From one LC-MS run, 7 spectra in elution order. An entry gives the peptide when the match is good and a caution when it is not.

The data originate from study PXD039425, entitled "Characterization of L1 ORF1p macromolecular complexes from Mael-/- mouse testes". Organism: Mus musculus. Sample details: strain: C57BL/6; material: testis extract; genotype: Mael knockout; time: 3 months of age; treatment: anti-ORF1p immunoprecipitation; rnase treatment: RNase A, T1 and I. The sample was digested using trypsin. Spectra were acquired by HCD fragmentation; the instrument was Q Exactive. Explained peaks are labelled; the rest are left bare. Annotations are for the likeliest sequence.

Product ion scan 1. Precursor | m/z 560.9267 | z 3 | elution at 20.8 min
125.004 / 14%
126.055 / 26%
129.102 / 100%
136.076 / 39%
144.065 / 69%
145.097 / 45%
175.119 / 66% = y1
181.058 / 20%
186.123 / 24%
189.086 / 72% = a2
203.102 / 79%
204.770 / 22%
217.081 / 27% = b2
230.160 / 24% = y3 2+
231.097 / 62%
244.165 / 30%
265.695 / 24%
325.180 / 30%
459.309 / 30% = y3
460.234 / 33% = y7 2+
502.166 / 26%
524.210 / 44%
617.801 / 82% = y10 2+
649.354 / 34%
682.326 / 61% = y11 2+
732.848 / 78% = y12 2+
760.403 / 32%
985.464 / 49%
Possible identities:
- DTTEDSITEDDKRR (prob. 90%)

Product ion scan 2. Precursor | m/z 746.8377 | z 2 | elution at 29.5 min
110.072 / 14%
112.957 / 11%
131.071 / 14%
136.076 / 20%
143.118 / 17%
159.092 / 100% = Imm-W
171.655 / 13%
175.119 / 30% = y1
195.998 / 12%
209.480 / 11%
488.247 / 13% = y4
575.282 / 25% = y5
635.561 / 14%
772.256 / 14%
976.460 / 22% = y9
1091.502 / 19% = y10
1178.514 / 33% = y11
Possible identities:
- AGWSDSSQVSSPER (prob. 90%)

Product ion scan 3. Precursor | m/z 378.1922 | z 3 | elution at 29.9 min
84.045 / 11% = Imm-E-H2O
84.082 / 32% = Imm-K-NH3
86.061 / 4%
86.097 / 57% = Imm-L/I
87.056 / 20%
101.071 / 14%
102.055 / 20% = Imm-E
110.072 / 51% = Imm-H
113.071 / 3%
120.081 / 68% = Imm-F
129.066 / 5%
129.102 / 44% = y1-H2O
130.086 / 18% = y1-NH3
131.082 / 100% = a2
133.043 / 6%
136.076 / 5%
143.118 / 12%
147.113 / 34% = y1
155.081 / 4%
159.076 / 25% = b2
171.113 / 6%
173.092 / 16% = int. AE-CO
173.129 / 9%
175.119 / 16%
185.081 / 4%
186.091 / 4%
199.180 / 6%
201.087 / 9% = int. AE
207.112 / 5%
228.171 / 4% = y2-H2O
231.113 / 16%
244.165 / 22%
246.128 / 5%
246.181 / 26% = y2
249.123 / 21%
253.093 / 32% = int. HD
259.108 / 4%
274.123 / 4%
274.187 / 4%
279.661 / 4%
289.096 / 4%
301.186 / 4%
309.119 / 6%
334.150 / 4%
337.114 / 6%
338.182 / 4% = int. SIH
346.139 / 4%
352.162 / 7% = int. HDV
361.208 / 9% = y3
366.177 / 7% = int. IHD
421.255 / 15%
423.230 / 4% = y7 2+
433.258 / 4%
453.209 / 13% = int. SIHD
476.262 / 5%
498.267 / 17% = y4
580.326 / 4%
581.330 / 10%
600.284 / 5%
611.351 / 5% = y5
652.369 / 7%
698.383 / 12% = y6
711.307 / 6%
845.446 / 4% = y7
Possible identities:
- SAEFSIHDVK (prob. 99%)

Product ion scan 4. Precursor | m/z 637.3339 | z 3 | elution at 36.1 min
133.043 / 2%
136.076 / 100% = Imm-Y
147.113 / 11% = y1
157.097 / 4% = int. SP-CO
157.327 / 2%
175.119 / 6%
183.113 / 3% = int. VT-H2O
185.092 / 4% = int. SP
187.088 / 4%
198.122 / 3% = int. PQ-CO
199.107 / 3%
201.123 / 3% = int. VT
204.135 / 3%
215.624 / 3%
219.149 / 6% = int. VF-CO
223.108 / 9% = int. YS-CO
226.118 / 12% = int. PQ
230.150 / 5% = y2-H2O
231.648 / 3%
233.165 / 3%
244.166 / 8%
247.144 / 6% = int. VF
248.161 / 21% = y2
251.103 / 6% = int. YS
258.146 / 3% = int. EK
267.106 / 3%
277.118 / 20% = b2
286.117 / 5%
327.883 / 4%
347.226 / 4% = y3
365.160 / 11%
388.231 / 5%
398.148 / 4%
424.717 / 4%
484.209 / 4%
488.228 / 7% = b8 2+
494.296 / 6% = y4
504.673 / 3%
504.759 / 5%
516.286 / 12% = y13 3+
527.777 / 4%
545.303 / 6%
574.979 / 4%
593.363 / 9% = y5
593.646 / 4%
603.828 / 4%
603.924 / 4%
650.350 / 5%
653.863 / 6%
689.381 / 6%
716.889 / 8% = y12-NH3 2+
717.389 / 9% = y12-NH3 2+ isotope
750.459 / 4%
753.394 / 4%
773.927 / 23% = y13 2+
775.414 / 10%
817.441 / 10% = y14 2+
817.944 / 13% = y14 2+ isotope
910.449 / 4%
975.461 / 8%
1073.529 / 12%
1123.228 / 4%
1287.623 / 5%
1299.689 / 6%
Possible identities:
- [+42.0106]-AYSPQEEKDKVVFVTK (prob. 99%)

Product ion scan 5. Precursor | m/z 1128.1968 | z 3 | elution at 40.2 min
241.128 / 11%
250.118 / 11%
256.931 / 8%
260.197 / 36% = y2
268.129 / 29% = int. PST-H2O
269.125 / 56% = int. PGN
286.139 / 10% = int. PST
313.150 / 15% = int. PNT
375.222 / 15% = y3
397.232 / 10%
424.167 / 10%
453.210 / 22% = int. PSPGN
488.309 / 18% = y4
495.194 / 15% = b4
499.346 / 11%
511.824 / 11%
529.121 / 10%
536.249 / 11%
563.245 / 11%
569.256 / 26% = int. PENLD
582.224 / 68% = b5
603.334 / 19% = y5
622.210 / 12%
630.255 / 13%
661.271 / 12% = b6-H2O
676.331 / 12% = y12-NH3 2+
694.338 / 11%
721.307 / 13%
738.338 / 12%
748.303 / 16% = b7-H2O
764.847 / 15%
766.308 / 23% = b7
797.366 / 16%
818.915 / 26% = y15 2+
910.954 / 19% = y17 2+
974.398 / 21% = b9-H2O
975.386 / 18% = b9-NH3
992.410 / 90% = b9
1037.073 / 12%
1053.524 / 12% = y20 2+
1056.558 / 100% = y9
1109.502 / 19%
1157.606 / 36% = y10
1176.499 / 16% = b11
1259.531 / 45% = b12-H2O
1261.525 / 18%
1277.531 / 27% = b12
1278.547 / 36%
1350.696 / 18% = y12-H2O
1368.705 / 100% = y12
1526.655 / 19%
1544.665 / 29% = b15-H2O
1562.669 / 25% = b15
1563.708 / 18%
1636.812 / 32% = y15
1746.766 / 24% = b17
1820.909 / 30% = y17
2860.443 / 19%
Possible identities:
- NQDHSPSPEPSTPTSPSPGNPNTPENLDLDLK (prob. 99%)

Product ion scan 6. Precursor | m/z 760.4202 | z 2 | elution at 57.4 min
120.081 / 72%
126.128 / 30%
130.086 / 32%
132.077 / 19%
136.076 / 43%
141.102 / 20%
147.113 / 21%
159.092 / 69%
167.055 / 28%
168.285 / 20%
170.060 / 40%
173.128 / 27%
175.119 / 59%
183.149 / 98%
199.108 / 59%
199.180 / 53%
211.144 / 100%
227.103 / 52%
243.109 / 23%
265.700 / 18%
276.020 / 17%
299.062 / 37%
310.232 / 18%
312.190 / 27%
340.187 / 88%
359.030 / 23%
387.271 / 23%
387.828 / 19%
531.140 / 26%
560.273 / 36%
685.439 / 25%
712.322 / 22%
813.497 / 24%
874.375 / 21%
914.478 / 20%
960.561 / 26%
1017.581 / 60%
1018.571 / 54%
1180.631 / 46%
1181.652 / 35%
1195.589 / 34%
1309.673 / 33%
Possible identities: not identified

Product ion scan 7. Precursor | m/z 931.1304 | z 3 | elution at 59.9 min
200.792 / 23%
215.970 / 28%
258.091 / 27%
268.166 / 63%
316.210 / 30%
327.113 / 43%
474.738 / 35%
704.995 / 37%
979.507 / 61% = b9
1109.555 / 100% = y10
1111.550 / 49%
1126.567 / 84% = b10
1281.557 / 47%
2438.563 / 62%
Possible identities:
- DNVPFHGLVFPC[+57.0215]SVLGAEDNYTLVK (prob. 60%)
- none of these (prob. 40%)